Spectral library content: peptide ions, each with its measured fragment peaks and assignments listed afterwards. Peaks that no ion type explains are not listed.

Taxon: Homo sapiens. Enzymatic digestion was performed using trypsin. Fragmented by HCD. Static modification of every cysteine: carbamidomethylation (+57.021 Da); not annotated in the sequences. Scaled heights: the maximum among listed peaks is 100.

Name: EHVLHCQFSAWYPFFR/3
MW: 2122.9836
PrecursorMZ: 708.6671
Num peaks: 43
101.071 8 Q immonium
102.055 8 a1
110.071 22 H immonium
120.081 87 F immonium
133.043 6 C(cam) immonium
136.075 24 Y immonium
159.091 55 W immonium
175.119 11 y1
185.164 6 internal VL-CO
213.159 5 internal VL
249.098 20 b2-H2O
267.108 24 b2
283.657 13 y4++
289.096 5 internal CQ
348.163 8 b3-H2O
366.177 14 b3
443.701 13 b7-H2O++
452.707 17 b7++
469.253 9 y3
517.238 5 b8-H2O++
526.241 9 b8++
526.743 10 b8++ isotope
549.280 9 y4-NH3
560.753 21 b9-H2O++
566.307 100 y4
569.758 10 b9++
596.268 18 b10-H2O++
598.306 6 b5-H2O
605.278 11 b10++
616.320 8 b5
698.317 7 b11++
729.370 53 y5
776.349 5 b6
886.398 9 b7-H2O
904.406 7 b7
915.450 43 y6
929.447 5 y14++
986.485 24 y7
1051.480 5 b8
1052.479 5 b8 isotope
1073.512 28 y8
1191.527 12 b10-H2O
1209.540 11 b10
Confidence: 99%

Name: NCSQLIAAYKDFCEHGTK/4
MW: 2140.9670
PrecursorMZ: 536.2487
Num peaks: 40
101.071 4 Q immonium
110.071 6 H immonium
115.086 3 internal AA-CO
120.081 21 F immonium
129.102 44 y1-H2O
133.043 5 C(cam) immonium
136.075 31 Y immonium
143.082 4 internal AA
147.112 5 y1
157.134 4 internal IA-CO
185.128 12 internal IA
199.180 12 internal LI-CO
216.098 29 internal SQ
227.175 3 internal LI
258.052 6 b2-NH3
275.080 33 b2
292.165 12 internal YK
305.181 7 y3
329.181 13 internal SQL
376.127 3 internal CSQ
439.691 4 y7++
442.241 6 y4
452.540 12 y11+++
472.158 4 b4-H2O
476.217 14 y12+++
490.166 23 b4
561.253 17 y9++
603.257 30 b5
642.785 16 y10++
643.286 17 y10++ isotope
678.304 32 y11++
713.822 100 y12++
731.310 12 y6
770.364 32 y13++
826.901 18 y14++
827.406 21 y14++ isotope
878.377 13 y7
882.424 5 y15-NH3++
993.412 34 y8
1121.499 6 y9
Confidence: 99%

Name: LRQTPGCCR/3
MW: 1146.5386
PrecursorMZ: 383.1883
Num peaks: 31
101.072 9 Q immonium
112.087 7 R-NH3 immonium
127.087 3 b2-NH3++
133.043 8 C(cam) immonium
155.082 4 internal PG
157.109 3 y1-H2O
158.093 4 y1-NH3
175.119 18 y1
199.629 4 b3++
248.094 4 y3++
250.153 5 b4++
253.166 13 b2-NH3
270.193 12 b2
289.674 3 b5-H2O++
318.123 4 y2-NH3
325.131 32 y5++
335.150 16 y2
370.257 3 a3
398.251 17 b3
471.304 13 a4
478.155 3 y3-NH3
481.288 7 b4-H2O
495.181 34 y3
499.299 40 b4
517.736 4 y8++
535.176 4 y4-NH3
552.202 100 y4
579.322 2 b5-NH3
632.228 4 y5-NH3
649.255 69 y5
653.374 3 b6
Confidence: 99%

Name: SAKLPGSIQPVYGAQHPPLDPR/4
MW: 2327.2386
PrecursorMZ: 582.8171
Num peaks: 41
101.071 10 Q immonium
110.071 3 H immonium
129.066 1 internal GA
131.081 3 a2
136.076 4 Y immonium
159.076 3 b2
169.133 9 internal PV-CO
173.128 2 internal SI-CO
175.119 10 y1
197.128 5 internal PV
200.139 1 internal AK
201.123 2 internal SI
242.149 2 internal IQ
254.160 1 y2-H2O
255.144 3 y2-NH3
272.171 100 y2
287.171 1 b3
312.179 1 b7-H2O++
321.184 1 b7++
368.719 2 b8-H2O++
382.246 2 b4-H2O
400.254 6 b4
420.186 1 internal YGAQ
423.222 7 internal PPLD
441.755 2 b9++
482.919 1 y13+++
483.256 4 y4-NH3
544.288 2 y10++
554.326 2 b6
597.328 2 y5
613.366 2 a7
616.310 2 internal PVYGAQ
623.349 9 b7-H2O
625.814 3 y11++
641.360 18 b7
694.386 11 y6
723.876 9 y13++
754.437 7 b8
779.389 2 y14-NH3++
831.444 2 y7
882.502 4 b9
Confidence: 99%

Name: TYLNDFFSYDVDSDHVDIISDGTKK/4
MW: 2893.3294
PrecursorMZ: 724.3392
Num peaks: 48
110.071 8 H immonium
120.081 100 F immonium
129.102 22 y1-H2O
136.075 65 Y immonium
147.112 4 y1
173.128 4 internal IS-CO
201.123 5 internal IS
223.107 17 internal SY-CO
228.133 7 internal LN
230.076 8 internal ND
235.107 9 internal FS
237.123 76 a2
251.102 8 internal SY
265.117 30 b2
279.096 8 internal YD
343.160 14 internal LND
366.128 10 internal SYD
377.144 10 internal NDF
378.202 6 b3
433.275 12 y4
490.227 4 internal LNDF
506.224 4 internal YLND
548.304 4 y5
606.831 5 y11++
635.335 17 y6
707.861 7 y13++
708.363 9 y13++ isotope
726.346 9 a6
736.330 7 b6-H2O
737.315 6 b6-NH3
748.421 8 y7
754.342 9 b6
765.373 21 y14++
805.898 4 y15-H2O++
814.908 19 y15++
861.509 5 y8
863.411 5 y16-H2O++
872.421 34 y16++
953.950 20 y17++
970.437 5 b8-H2O
976.529 13 y9
997.469 29 y18++
1062.494 5 y19-NH3++
1071.004 11 y19++
1071.505 16 y19++ isotope
1075.603 6 y10
1144.540 4 y20++
1212.657 4 y11
Confidence: 99%